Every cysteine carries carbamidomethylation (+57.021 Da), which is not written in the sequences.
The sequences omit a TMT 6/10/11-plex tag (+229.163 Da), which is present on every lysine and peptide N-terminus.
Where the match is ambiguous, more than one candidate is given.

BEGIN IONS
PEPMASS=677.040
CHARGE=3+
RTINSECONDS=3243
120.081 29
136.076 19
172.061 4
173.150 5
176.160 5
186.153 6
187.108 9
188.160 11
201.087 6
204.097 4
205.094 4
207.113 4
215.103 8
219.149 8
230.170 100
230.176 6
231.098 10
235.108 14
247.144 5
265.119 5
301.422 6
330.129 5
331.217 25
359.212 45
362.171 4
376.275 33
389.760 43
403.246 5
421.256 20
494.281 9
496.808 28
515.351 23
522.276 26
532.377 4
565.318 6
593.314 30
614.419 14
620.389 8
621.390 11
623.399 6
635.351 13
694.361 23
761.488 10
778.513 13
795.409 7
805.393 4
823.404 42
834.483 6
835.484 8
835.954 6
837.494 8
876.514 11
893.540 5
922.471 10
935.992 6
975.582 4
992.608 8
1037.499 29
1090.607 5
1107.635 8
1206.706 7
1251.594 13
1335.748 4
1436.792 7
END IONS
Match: EYATEVDVDFVRK [confident]
PTMs: only the fixed ones | Chemical formula: C86[13C]8H147N19[15N]2O28 | Theoretical neutral mass: 2028.0934 Da | Backbone bonds with an ion: 11 of 12 | Observed mass: 2028.098 Da
Assignments: 120.081: imm. F, 136.076: imm. Y, 187.108: VD-CO internal, 207.113: YA-CO internal, 215.103: VD internal, 219.149: FV-CO internal, 230.170: intact tag, 231.098: TE internal, 235.108: YA internal, 247.144: FV internal, 330.129: DVD internal, 331.217: a1, 359.212: b1, 362.171: VDF internal, 376.275: y1, 389.760: y4++, 403.246: FVR internal, 494.281: a2, 496.808: y6++, 515.351: y2-NH3, 522.276: b2, 532.377: y2, 565.318: a3, 593.314: b3, 614.419: y3-NH3, 694.361: b4, 761.488: y4-NH3, 778.513: y4, 795.409: a5, 805.393: b5-H2O, 823.404: b5, 835.954: y12++, 876.514: y5-NH3, 893.540: y5, 922.471: b6, 975.582: y6-NH3, 992.608: y6, 1037.499: b7, 1090.607: y7-NH3, 1107.635: y7, 1206.706: y8, 1251.594: b9, 1335.748: y9, 1436.792: y10

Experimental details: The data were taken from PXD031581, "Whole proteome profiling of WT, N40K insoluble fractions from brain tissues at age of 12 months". In terms of species, the sample is from Mus musculus. Conditions of this sample: run type: fraction series; material: hippocampus; time: 12 months of age; extract: RIPA-insoluble fraction (8 M urea, 2% SDS); tmt mix: wild type and N40K transgenic; fraction: 36. The sample was digested using trypsin. The spectra come from Q Exactive HF, and fragmentation was by HCD.